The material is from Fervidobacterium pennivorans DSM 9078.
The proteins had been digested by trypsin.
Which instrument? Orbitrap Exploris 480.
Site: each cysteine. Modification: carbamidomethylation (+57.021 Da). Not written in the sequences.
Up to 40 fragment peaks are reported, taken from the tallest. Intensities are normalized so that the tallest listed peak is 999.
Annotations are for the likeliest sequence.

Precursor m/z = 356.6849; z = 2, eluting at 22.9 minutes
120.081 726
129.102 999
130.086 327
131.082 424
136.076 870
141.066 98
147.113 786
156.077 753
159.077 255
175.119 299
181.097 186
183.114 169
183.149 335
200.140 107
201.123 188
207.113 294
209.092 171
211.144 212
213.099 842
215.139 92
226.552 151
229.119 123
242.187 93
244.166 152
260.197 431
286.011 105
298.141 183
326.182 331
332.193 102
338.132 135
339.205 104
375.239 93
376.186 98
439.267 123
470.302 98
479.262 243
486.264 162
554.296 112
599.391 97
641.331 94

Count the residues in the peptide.
A total of 7 residues.

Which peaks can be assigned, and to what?
y1 +H 156.077
y2 +G 213.099
y3 +I 326.182
y4 +I 439.267
y5 +D 554.296
y6 +S 641.331
b2 +AS 159.077
b2-H2O 141.066
a2 131.082

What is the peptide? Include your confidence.
#1 ASDIIGH | secure